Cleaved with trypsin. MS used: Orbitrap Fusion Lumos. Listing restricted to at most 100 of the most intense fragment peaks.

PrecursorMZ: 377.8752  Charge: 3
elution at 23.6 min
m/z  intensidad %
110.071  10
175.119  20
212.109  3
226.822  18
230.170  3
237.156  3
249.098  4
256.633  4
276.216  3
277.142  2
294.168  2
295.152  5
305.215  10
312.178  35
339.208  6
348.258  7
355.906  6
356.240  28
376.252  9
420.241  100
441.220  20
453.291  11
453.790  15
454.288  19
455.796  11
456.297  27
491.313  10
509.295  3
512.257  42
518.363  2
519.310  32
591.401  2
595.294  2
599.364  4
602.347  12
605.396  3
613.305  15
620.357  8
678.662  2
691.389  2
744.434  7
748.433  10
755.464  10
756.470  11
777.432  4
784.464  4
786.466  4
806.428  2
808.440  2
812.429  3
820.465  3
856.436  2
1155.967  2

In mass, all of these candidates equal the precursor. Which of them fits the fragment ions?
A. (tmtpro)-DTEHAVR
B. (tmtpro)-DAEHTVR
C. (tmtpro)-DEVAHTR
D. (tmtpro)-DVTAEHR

Select D ((tmtpro)-DVTAEHR).

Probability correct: 0.99
Peak assignments: 110.071 immonium H, 175.119 y1, 212.109 y3-H2O²⁺, 256.633 y4²⁺, 294.168 y2-H2O, 295.152 y2-NH3, 305.215 intact tag, 312.178 y2, 420.241 b1, 441.220 y3, 491.313 a2, 512.257 y4, 519.310 b2, 595.294 y5-H2O, 602.347 b3-H2O, 613.305 y5, 620.357 b3, 691.389 b4